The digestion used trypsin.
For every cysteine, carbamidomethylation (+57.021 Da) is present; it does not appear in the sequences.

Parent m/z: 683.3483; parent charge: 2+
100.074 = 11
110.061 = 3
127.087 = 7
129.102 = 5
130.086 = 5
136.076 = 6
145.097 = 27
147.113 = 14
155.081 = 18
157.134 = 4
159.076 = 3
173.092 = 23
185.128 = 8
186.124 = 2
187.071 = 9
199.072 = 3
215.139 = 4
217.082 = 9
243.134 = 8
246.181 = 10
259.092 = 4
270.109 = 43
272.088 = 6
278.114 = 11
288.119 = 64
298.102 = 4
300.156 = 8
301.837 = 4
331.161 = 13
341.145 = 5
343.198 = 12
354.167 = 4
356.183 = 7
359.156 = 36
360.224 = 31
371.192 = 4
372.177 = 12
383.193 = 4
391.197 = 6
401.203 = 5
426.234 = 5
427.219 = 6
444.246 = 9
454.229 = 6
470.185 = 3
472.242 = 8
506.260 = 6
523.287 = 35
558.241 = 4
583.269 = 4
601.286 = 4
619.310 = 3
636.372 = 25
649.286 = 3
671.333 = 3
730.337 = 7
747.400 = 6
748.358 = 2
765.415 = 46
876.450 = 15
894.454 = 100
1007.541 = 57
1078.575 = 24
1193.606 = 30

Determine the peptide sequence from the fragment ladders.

The neutral mass of the precursor (m/z 683.3483, 2+) is 1364.682 Da.

The y ladder begins at 19.018 (water plus a proton) and is read from the C-terminus:
y1 147.113: +128.095 = K
y2 246.181: +99.068 = V
y3 360.224: +114.043 = N
y4 523.287: +163.063 = Y
y5 636.372: +113.085 = L/I
y6 765.415: +129.043 = E
y7 894.454: +129.039 = E
y8 1007.541: +113.087 = L/I
y9 1078.575: +71.034 = A
y10 1193.606: +115.031 = D
Final y -> MH+: 172.08 = a gap that fits A + T (order open)

b-ion series, N-terminus onward, starting at 1.007 (a proton):
b2 173.092: +172.085 = a gap that fits A + T (order open)
b3 288.119: +115.027 = D
b4 359.156: +71.037 = A
b5 472.242: +113.086 = L/I
b6 601.286: +129.044 = E

Reading, N- to C-terminus: <172.085>DALEELYNVK (unresolved stretches are given as masses). L is written for L/I.

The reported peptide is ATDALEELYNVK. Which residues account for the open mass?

172.085 Da is AT, whose residues add up to 172.085.
The peptide's calculated mass is 1364.682 Da.

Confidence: confident
Marked peaks: 894.45 [y7]; 288.12 [b3]; 1007.54 [y8]; 765.42 [y6]; 270.11 [b3-18]; 359.16 [b4]; 523.29 [y4]; 360.22 [y3]; 1193.61 [y10]; 145.10 [a2]; 636.37 [y5]; 1078.58 [y9]; 173.09 [b2]; 155.08 [b2-18]; 876.45 [y7-18]; 147.11 [y1]; 331.16 [a4]; 343.20 [y3-17]; 372.18 [int. LEE]; 278.11 [int. YN]; 246.18 [y2]; 187.07 [int. DA]; 444.25 [a5]; 217.08 [int. TD]; 472.24 [b5]; 300.16 [int. DAL]; 185.13 [int. AL]; 243.13 [int. LE]; 454.23 [b5-18]; 391.20 [int. LYN]; 747.40 [y6-18]; 136.08 [immonium Y]; 506.26 [y4-17]; 341.15 [b4-18]; 129.10 [y1-18]; 130.09 [y1-17]; 401.20 [int. TDAL]; 601.29 [b6]; 354.17 [int. LEE-18]; 157.13 [int. AL-28]; 259.09 [int. EE]; 583.27 [b6-18]; 215.14 [int. LE-28]; 159.08 [int. DA-28]; 199.07 [int. TD-18]